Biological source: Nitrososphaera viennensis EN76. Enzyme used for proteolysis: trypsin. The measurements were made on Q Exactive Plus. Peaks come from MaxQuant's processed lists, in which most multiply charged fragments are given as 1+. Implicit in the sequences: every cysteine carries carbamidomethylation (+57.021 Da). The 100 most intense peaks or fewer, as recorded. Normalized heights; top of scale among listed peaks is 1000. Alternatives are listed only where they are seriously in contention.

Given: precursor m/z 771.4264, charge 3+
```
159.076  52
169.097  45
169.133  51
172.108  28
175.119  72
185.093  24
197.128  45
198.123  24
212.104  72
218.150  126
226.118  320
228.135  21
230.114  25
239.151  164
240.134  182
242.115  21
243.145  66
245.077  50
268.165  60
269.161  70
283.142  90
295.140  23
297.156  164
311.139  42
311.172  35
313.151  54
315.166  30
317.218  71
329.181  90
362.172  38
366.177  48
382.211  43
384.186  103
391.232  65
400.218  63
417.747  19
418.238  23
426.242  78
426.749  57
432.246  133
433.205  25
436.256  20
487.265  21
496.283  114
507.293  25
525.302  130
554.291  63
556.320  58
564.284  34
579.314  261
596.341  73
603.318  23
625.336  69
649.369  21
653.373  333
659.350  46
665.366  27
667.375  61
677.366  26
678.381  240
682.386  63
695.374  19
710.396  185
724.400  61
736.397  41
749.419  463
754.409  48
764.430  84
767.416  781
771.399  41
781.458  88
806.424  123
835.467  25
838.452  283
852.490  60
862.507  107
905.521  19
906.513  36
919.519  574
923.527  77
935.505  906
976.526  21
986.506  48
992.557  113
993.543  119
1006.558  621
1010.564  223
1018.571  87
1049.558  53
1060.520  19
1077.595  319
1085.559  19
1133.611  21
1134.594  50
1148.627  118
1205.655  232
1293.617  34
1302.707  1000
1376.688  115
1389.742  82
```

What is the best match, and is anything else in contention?
QKPVATGVAASPGAASGIAVFDVAK - almost certain, 99%

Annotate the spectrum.
1302.707 [y14]; 1006.558 [y10]; 919.519 [y9]; 749.419 [y7]; 226.118 [internal-PGA]; 1077.595 [y11]; 579.314 [y5]; 678.381 [y6]; 1205.655 [y13]; 1010.564 [b11]; 240.134 [b2-NH3]; 297.156 [internal-PGAA]; 239.151 [b2-H2O]; 432.246 [y4]; 525.302 [internal-PVATGV]; 218.150 [y2]; 993.543 [b11-NH3]; 1148.627 [y12]; 992.557 [b11-H2O]; 862.507 [y8]; 384.186 [internal-PGAAS]; 329.181 [internal-VATG]; 781.458 [b8]; 764.430 [b8-NH3]; 1389.742 [y15]; 923.527 [b10]; 212.104 [internal-ATG-H2O]; 317.218 [y3]; 391.232 [b8²⁺]; 682.386 [b7]; 268.165 [internal-PVA]; 852.490 [b9]; 426.749 [b9²⁺]; 313.151 [internal-ASPG]; 159.076 [internal-TG]; 169.133 [internal-PV-CO]; 169.097 [b3-NH3²⁺]; 197.128 [internal-PV]; 362.172 [internal-VFD]; 906.513 [b10-NH3]; 665.366 [b7-NH3]; 835.467 [b9-NH3]; 230.114 [internal-ATG]; 507.293 [b5-NH3]; 185.093 [internal-SP]; 418.238 [b9-NH3²⁺]; 228.135 [internal-GVA]; 242.115 [internal-SPG]; 436.256 [b4-NH3]; 417.747 [b9-H2O²⁺]; 695.374 [y15²⁺]; 905.521 [b10-H2O]

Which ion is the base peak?
The ion y14 gives the peak at m/z 1302.707; it corresponds to the last 14 residues (PGAASGIAVFDVAK), charge 1+.

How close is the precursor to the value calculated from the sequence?
The calculated m/z comes out at 771.4251, for an error of +1.6 ppm.

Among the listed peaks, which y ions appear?
y2, y3, y4, y5, y6, y7, y8, y9, y10, y11, y12, y13, y14 and y15.

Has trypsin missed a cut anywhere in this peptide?
Zero missed sites.